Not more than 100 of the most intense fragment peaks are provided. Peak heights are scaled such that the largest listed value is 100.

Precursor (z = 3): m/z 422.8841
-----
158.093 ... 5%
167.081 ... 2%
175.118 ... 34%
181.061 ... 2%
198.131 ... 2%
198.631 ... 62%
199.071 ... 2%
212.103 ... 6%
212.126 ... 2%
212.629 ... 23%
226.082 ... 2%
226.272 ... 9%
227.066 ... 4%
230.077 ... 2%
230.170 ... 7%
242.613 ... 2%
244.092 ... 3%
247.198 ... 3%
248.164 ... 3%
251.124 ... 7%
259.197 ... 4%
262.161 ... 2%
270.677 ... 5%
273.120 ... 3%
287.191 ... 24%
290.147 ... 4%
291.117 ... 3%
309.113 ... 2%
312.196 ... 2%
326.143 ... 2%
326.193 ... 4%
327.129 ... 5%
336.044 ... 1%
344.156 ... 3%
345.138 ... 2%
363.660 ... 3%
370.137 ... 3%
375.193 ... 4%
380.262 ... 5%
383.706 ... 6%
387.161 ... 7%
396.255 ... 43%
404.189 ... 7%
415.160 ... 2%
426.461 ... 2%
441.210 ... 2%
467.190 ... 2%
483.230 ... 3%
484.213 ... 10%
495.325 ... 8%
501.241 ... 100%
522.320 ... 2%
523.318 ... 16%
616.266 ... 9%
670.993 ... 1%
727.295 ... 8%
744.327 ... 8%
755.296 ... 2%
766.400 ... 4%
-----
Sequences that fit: {"(tmt)-GHVQDPNDR": "99%"}
Modifications: a TMT 6/10/11-plex tag on the N-terminus; Molecular formula: C49[13C]4H84N17[15N]O18; Bonds covered: 8 of 8; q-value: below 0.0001; Organism: Homo sapiens; Observed mass: 1265.630 Da
Labelled peaks: 501.241 = y4 | 396.255 = a2 | 175.118 = y1 | 287.191 = b1 | 212.629 = b2++ | 523.318 = b3 | 484.213 = y4-NH3 | 616.266 = y5 | 727.295 = y6-NH3 | 495.325 = a3 | 744.327 = y6 | 404.189 = y3 | 230.170 = whole tag | 251.124 = y4++ | 387.161 = y3-NH3 | 212.103 = internal PN | 383.706 = b5++ | 327.129 = internal DPN | 158.093 = y1-NH3 | 326.193 = b4++ | 259.197 = a1 | 290.147 = y2 | 375.193 = b5-NH3++ | 766.400 = b5 | 273.120 = y2-NH3 | 483.230 = y4-H2O | 363.660 = y6-H2O++ | 244.092 = internal QD | 262.161 = b3++ | 230.077 = internal ND | 242.613 = y4-NH3++

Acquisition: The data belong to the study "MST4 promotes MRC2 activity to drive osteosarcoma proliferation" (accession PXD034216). Organism: Homo sapiens. Sample conditions: strain: SaOS-2; material: osteosarcoma cells; tmt mix: MST4 overexpression and empty vector control, three replicates each. The proteins were cleaved with trypsin. Setup: Orbitrap Fusion, HCD.